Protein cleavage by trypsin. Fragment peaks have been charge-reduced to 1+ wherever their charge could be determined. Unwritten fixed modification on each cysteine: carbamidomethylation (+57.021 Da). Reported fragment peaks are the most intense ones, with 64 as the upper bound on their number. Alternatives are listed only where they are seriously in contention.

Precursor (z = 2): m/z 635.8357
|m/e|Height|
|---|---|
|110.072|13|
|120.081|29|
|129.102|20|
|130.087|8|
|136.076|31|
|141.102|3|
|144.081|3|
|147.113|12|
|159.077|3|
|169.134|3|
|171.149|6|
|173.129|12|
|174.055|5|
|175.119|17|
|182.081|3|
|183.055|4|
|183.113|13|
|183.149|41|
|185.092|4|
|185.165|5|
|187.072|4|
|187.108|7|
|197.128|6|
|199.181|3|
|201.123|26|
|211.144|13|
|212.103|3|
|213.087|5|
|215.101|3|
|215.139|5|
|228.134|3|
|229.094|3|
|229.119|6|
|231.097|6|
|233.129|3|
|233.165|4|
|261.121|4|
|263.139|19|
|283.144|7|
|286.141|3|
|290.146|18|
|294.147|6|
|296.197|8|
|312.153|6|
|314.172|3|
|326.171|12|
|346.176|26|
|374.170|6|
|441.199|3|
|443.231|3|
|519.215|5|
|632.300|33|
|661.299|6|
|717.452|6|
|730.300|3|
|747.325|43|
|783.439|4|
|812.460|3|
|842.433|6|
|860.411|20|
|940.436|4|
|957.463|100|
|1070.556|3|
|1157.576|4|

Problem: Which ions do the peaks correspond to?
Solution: [(290.146, "y2 +RD"), (519.215, "y4 +ND"), (632.300, "y5 +L"), (747.325, "y6 +D"), (374.170, "y6(2+)"), (860.411, "y7 +I"), (957.463, "y8 +P"), (1070.556, "y9 +I"), (1157.576, "y10 +S"), (201.123, "b2 +IS"), (730.300, "y6-17"), (940.436, "y8-17"), (183.113, "b2-18"), (296.197, "b3-18"), (173.129, "a2"), (183.149, "int(IP-28)"), (211.144, "int(IP)"), (228.134, "int(LN)"), (229.119, "int(ID)"), (326.171, "int(PID)")]

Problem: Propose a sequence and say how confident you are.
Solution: ISIPIDLNDRD - confident

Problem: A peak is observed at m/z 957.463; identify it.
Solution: You are looking at y8 at m/z 957.463, which corresponds to the last 8 residues (PIDLNDRD), charge 1+.